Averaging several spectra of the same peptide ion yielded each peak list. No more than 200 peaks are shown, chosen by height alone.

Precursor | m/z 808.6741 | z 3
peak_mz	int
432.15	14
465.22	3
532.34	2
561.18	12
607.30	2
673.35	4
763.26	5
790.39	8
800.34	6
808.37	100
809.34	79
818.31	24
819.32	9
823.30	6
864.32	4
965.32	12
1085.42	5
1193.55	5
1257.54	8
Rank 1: IGEVHEGTATM(ox)DW(ox)M(ox)EQEQER, probability 0.90
PTMs: oxidation on M11, oxidation on W13 and oxidation on M14
Formula: C98H150N28O40S2
Theoretical neutral mass: 2423.0006 Da
Explained intensity: 29%
Peak assignments:
* 432.15 = y3
* 561.18 = y4
* 818.31 = y6
* 965.32 = y7
* 823.30 = b8
* 1257.54 = b12
* 800.34 = y6-18
* 819.32 = y6 13C

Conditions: Sample source (organism): Zea mays. The spectra were recorded with HCD fragmentation. Fragment m/z values are accurate only to about 0.5.